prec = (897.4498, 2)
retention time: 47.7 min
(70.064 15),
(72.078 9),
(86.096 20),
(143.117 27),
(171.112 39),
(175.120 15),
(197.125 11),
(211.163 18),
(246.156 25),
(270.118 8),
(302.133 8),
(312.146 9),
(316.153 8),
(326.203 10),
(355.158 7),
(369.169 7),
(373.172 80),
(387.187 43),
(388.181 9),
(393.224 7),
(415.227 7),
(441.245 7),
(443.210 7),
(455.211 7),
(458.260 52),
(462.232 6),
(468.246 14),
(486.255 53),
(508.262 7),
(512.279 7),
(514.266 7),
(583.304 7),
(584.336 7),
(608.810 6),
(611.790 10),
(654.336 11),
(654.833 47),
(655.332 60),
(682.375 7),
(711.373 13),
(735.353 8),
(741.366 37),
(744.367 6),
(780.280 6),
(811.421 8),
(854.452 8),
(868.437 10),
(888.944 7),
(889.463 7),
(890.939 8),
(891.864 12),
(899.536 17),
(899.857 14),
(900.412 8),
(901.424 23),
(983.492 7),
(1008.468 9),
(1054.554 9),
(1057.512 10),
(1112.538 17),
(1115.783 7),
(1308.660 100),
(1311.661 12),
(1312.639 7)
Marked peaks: imm P 70.064, imm L/I 86.096, a2 143.117, b2 171.112, y1 175.120, y2 246.156, int(VSD) 302.133, int(SDL) 316.153, b4-H2O 355.158, b4 373.172, y3 393.224, int(PVEE) 455.211, a5 458.260, int(ISFN) 462.232, b5-H2O 468.246, b5 486.255, b6 583.304, y5 654.336, y11++ 654.833, int(PVEEIS) 655.332, b7 682.375, y12++ 711.373, y6 741.366, b8 811.421, y7 854.452, precursor-NH3++ 888.944, y8 983.492, y9 1112.538, y11 1308.660
Peptide call: AVSDLPVEEISFNFAR (99%)
Modified residues: none
Formula: C81H124N20O26
Explained intensity: 66%
Backbone bonds with an ion: 12 of 15
Source protein: Type VI secretion system effector, Hcp1 family (PP_3089, Q88IB0)
Protein positions: 133-148
Precursor neutral mass: 1792.885 Da
Stretches of unproven order: A1-V2, S3-D4, F12-N13

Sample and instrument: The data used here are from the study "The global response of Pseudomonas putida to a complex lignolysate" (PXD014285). The sample originates from Pseudomonas putida KT2440. Conditions of this sample: strain: KT2440; material: cell pellet; time: 10 hours. The proteins underwent trypsin digestion. Run on 6550 iFunnel Q-TOF LC/MS.